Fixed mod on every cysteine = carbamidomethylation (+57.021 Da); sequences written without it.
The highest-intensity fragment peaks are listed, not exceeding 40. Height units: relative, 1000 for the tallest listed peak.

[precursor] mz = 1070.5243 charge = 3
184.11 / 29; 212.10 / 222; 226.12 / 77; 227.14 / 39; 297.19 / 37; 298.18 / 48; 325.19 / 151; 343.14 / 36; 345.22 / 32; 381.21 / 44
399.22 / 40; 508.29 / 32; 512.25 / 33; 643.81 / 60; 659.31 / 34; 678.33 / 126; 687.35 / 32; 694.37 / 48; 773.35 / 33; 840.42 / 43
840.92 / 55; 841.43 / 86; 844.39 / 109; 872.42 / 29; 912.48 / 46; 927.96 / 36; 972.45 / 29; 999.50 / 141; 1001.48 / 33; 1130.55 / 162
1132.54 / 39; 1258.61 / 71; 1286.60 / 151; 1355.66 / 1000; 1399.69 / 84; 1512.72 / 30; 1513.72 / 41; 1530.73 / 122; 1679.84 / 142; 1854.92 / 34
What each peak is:
* 184.11 = internal-PN-CO
* 212.10 = internal-PN
* 226.12 = internal-PQ
* 227.14 = b2
* 298.18 = b3
* 325.19 = internal-PNI
* 343.14 = internal-MPN
* 345.22 = y3
* 381.21 = b4-H2O
* 399.22 = b4
* 508.29 = y4
* 512.25 = b5-H2O
* 643.81 = b12²⁺
* 659.31 = b6
* 678.33 = y11²⁺
* 694.37 = y5
* 773.35 = b7
* 840.42 = y14²⁺
* 840.92 = y14²⁺ M+1
* 841.43 = y6
* 844.39 = b8
* 912.48 = y7
* 927.96 = b17²⁺
* 972.45 = b9
* 999.50 = y8
* 1130.55 = y9
* 1258.61 = y10
* 1286.60 = b12
* 1355.66 = y11
* 1399.69 = b13
* 1512.72 = b14-H2O
* 1513.72 = b14-H2O M+1
* 1530.73 = b14
* 1679.84 = y14
* 1854.92 = b17
Sequence: [Acetyl]-IAATMENAQKGEIMPNIPQMSAFWYAVR
Confidence in the match: 85%
Also possible: none
Mods: acetylation on the N-terminus | Chemical formula: C143H221N37O41S3 | Theoretical neutral mass: 3208.5508 Da | Cleavages seen: 19 of 27 | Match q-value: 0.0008 | Taxon: Escherichia coli | Observed mass: 3208.551 Da

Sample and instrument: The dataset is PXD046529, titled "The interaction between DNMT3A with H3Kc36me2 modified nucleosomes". Sample: Homo sapiens. Sample details: material: recombinant DNMT3A1 (1-427) in complex with H3Kc36me2 nucleosomes; treatment: EDC/sulfo-NHS cross-linking; extract: gel bands above DNMT3A1 1-427, tryptic digest. Proteins were subjected to digestion with trypsin. MS used: Orbitrap Fusion Lumos.